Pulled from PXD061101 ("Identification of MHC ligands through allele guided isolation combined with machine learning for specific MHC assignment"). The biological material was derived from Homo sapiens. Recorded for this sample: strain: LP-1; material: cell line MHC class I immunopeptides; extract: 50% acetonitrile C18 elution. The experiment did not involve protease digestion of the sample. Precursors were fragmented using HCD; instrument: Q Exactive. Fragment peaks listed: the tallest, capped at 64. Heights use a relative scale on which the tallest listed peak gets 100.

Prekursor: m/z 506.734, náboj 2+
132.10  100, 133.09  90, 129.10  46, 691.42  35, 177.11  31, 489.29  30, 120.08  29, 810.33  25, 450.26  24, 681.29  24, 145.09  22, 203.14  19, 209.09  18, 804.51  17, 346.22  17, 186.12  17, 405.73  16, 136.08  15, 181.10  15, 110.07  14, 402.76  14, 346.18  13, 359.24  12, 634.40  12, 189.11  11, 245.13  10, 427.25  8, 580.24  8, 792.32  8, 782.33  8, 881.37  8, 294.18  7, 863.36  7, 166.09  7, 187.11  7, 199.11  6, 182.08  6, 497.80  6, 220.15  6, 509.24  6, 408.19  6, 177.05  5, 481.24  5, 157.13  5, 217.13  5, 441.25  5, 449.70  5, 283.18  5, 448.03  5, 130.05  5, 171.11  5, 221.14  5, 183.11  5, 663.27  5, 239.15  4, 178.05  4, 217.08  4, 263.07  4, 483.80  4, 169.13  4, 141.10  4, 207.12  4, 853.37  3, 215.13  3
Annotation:
- imm. F, 120.08
- y1, 132.10
- imm. Y, 136.08
- a2, 171.11
- b2-H2O, 181.10
- b2, 199.11
- y2, 203.14
- b3, 346.18
- int. PFY, 408.19
- a4, 481.24
- b4, 509.24
- int. PFYGD, 580.24
- b6-H2O, 663.27
- b6, 681.29
- a7, 782.33
- b7-H2O, 792.32
- b7, 810.33
- a8, 853.37
- b8-H2O, 863.36
- b8, 881.37
Likeliest peptide: TPFYGDEAL
Estimated probability: 0.99
Lower-ranked matches: none in contention
Modifications: none
Backbone bonds with an ion: 6 of 8
Protein match: Transcription factor JunD (JUND, P17535)
Position in protein: 3-11
Species: Homo sapiens
Precursor neutral mass: 1011.453 Da